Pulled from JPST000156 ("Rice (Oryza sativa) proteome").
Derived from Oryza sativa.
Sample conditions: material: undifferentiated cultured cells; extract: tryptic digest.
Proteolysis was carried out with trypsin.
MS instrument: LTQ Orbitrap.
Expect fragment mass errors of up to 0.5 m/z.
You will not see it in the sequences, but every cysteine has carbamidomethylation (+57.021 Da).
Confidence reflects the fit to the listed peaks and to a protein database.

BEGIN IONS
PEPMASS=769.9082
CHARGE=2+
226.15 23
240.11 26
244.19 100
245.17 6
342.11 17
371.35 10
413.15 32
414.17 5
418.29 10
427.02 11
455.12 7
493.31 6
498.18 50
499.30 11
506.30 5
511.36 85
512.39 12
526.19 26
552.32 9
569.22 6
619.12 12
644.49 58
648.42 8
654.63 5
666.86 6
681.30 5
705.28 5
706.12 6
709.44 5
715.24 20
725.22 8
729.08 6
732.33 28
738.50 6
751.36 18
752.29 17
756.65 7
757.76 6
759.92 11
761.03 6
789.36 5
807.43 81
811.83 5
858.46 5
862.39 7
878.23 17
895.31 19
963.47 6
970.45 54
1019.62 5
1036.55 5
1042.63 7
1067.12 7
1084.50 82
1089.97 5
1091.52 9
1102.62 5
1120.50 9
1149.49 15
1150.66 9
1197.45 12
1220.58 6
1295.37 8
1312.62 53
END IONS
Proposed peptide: IIDINYYPVETAK (confidence 0.99)
Molecular formula: C72H111N15O22; Theoretical neutral mass: 1537.8028 Da; Mass error: -0.6 ppm; Explained intensity: 41%; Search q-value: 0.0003; Neutral mass: 1537.802 Da
Assignments:
m/z 342.11: b3
m/z 455.12: b4
m/z 552.32: b5-NH3
m/z 569.22: b5
m/z 644.49: y6
m/z 715.24: b6-NH3
m/z 732.33: b6
m/z 789.36: y7-H2O
m/z 807.43: y7
m/z 895.31: b7
m/z 970.45: y8
m/z 1084.50: y9
m/z 1091.52: b9
m/z 1197.45: y10
m/z 1220.58: b10
m/z 1312.62: y11